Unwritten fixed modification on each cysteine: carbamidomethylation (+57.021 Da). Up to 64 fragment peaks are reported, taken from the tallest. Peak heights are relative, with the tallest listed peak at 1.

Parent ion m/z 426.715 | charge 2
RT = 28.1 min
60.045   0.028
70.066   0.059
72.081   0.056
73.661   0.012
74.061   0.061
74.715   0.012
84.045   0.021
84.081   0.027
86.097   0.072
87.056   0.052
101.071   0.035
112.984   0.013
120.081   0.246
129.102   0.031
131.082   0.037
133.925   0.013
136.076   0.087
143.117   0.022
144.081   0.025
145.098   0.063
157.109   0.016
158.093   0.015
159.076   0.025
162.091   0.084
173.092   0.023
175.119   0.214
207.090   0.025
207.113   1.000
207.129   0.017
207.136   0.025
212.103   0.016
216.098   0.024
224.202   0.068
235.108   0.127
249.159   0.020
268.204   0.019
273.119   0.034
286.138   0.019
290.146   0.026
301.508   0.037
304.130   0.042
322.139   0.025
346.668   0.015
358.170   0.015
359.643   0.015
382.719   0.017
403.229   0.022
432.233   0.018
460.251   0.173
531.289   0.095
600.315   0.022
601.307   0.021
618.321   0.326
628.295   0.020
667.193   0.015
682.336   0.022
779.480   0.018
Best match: SFSAGLDR 0.99
PTMs: none
Elemental formula: C36H57N11O13
Cleavages seen: 6 of 7
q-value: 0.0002
Organism: Streptomyces peucetius
Measured neutral mass: 851.415 Da
What each peak is: 60.045 = a1, 86.097 = imm. L/I, 120.081 = imm. F, 131.082 = int SA-CO, 157.109 = y1-H2O, 158.093 = y1-NH3, 159.076 = int SA, 175.119 = y1, 207.113 = a2, 216.098 = int SAG, 235.108 = b2, 273.119 = y2-NH3, 286.138 = int GLD, 290.146 = y2, 304.130 = b3-H2O, 322.139 = b3, 403.229 = y3, 460.251 = y4, 531.289 = y5, 600.315 = y6-H2O, 618.321 = y6

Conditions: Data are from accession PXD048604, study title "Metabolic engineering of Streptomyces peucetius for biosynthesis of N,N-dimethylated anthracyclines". The analysed material came from Streptomyces peucetius subsp. caesius. Digestion was done with trypsin. The spectra come from Q Exactive HF, and fragmentation was by HCD.